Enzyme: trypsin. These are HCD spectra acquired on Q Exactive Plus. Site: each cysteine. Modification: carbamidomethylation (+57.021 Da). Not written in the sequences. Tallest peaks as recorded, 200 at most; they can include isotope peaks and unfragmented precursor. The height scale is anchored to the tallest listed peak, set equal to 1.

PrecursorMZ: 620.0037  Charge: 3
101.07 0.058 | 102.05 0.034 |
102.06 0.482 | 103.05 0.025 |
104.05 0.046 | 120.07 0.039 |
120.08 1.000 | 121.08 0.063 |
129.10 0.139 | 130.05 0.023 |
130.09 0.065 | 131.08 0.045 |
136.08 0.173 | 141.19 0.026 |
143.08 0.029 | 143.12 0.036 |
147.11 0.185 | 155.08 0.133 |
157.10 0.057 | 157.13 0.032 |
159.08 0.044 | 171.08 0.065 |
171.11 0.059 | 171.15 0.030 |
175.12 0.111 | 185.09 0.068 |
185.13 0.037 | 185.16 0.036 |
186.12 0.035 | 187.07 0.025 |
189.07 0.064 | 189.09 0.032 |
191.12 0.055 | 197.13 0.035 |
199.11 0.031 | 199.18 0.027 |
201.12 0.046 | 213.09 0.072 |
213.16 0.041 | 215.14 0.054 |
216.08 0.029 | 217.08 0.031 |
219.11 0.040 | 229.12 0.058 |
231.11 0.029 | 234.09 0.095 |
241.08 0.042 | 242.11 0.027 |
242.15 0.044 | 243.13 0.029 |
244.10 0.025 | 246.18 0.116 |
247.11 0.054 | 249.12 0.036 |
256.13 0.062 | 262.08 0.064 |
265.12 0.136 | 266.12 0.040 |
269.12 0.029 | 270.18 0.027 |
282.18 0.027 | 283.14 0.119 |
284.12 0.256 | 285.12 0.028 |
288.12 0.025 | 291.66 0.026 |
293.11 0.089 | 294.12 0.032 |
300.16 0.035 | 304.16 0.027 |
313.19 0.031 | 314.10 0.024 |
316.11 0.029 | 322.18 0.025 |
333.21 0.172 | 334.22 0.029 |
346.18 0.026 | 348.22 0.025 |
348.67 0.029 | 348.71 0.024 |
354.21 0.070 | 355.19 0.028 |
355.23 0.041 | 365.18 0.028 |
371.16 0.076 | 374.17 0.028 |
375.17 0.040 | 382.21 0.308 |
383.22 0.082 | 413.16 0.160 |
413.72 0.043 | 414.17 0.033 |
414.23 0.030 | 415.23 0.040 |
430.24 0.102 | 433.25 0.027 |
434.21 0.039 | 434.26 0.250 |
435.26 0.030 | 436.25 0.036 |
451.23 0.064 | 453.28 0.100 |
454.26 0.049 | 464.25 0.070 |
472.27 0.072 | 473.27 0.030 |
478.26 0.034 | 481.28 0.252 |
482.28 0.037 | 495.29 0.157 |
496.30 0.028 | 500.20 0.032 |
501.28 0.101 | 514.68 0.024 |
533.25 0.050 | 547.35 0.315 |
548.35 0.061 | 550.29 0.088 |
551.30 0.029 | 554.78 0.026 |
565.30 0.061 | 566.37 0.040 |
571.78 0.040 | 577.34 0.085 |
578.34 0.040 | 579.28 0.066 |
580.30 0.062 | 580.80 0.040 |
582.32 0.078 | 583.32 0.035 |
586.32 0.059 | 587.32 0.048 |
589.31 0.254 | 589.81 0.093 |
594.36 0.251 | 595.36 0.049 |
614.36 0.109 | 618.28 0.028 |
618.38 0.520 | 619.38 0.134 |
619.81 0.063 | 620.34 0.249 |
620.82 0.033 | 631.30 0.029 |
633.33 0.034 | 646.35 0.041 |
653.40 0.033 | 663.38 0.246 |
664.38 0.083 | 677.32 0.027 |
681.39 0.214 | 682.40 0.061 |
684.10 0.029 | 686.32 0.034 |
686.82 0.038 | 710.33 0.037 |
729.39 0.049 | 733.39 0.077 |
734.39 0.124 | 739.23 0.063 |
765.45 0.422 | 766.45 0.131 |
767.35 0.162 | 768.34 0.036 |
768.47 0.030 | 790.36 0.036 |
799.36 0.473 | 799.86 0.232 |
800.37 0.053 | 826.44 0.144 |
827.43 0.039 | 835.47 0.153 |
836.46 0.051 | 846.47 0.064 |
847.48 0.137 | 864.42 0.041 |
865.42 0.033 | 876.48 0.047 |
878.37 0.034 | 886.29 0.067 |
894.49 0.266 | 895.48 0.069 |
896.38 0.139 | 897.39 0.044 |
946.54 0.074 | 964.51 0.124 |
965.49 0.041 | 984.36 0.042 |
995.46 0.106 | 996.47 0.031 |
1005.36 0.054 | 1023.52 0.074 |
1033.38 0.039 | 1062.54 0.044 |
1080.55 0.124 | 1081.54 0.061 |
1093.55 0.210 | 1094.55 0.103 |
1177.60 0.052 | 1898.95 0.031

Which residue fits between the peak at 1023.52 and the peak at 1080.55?
Between the peaks lies a gap of 57.03, matching glycine (G), for which the residue mass is 57.02.

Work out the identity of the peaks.
mz,ion
147.11,y1
246.18,y2
333.21,y3
434.26,y4
547.35,y5
618.38,y6
765.45,y7
383.22,y7^2
894.49,y8
1023.52,y9
1080.55,y10
1177.60,y11
589.31,y11^2
197.13,b2
382.21,b4
481.28,b5
594.36,b6
681.39,b7
835.47,b9
964.51,b10
1093.55,b11
129.10,y1-H2O
130.09,y1-NH3
876.48,y8-H2O
1062.54,y10-H2O
580.30,y11-H2O^2
365.18,b4-NH3
464.25,b5-NH3
577.34,b6-NH3
663.38,b7-H2O
354.21,a4
453.28,a5
155.08,int(PG)
157.10,int(SP-CO)
157.13,int(AL-CO)
159.08,int(GE-CO)
171.08,int(TS-H2O)
185.09,int(SP)
185.13,int(AL)
185.16,int(VI-CO)
187.07,int(GE)
189.09,int(TS)
191.12,int(FA-CO)
201.12,int(IS)
213.16,int(VI)
215.14,int(LT)
219.11,int(FA)
242.11,int(SPG)
283.14,int(PAN)
284.12,int(PGE)
316.11,int(GEE)
371.16,int(SPGE)
413.16,int(PGEE)
433.25,int(FALT)
495.29,int(PANVI)
582.32,int(PANVIS)
102.06,imm E
120.08,imm F
121.08,imm F+i
285.12,int(PGE)+i
334.22,y3+i
414.17,int(PGEE)+i
482.28,b5+i
496.30,int(PANVI)+i
548.35,y5+i
578.34,b6-NH3+i
580.80,y11-H2O^2+i
589.81,y11^2+i
595.36,b6+i
619.38,y6+i
664.38,b7-H2O+i
682.40,b7+i
766.45,y7+i
836.46,b9+i
1094.55,b11+i

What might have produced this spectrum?
VPANVISPGEEFALTSVK
Probability: 98%

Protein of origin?
ER membrane protein complex subunit 10 (AXG93_2415s1440, A0A176VVX4), residues 138 to 155.

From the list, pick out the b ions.
b2, b4, b5, b6, b7, b9, b10 and b11.

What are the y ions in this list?
y1, y2, y3, y4, y5, y6, y7, y8, y9, y10 and y11.

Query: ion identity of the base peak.
The peak at m/z 120.08 comes from imm F, that is, the immonium ion of phenylalanine.